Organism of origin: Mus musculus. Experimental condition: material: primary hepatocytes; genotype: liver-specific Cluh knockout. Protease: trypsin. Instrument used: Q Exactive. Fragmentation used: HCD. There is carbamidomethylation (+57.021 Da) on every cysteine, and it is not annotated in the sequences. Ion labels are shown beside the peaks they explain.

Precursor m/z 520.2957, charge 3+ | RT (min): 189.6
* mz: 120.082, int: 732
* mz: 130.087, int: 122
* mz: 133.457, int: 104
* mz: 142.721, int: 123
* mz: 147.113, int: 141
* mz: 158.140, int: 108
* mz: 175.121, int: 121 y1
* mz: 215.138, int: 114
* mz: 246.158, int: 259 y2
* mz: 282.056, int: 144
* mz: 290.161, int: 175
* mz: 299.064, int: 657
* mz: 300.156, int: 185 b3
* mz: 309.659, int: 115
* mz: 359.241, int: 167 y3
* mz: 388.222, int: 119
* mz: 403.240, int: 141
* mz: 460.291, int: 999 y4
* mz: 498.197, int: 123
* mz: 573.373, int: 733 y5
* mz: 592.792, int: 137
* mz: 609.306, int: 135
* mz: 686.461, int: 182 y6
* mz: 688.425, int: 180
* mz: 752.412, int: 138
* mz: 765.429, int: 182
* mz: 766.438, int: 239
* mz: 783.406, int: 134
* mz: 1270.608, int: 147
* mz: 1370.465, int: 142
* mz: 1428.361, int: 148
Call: ADLLTTEEILTLAR
Conf.: very strong
Mods: none; Error: +2.5 ppm; Bond coverage: 7 of 13; Stretches of unproven order: A1-L3, L4-E8